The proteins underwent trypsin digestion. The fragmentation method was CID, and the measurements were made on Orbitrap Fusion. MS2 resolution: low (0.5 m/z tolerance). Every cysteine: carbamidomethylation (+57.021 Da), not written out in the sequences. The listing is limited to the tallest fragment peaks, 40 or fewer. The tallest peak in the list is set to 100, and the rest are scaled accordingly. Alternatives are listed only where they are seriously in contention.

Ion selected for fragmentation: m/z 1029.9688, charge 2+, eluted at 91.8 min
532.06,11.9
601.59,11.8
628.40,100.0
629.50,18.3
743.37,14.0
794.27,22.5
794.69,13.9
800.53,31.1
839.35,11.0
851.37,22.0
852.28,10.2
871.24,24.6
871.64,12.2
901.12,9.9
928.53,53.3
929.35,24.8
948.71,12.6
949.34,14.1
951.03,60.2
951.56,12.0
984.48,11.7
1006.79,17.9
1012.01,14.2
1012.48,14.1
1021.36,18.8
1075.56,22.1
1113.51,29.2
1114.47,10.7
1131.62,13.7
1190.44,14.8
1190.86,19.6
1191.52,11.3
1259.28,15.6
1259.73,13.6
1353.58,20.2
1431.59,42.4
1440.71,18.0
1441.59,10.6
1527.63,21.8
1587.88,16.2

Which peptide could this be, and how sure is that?
GTPYLSSYDFGAGDPEAGVR 99%

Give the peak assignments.
532.06 b5, 628.40 y6, 629.50 y6 13C, 743.37 y7, 800.53 y8, 851.37 b8-H2O, 852.28 b8-H2O 13C, 871.24 y9, 928.53 y10, 929.35 y10 13C, 951.03 y18 2+, 984.48 b9, 1075.56 y11, 1113.51 b10-H2O, 1114.47 b10-H2O 13C, 1131.62 b10, 1190.44 y12, 1259.73 b12, 1353.58 y13, 1431.59 b14, 1440.71 y14, 1441.59 y14 13C, 1527.63 y15

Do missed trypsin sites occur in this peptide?
No site was missed.

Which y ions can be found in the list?
y6, y7, y8, y9, y10, y11, y12, y13, y14, y15 and y18.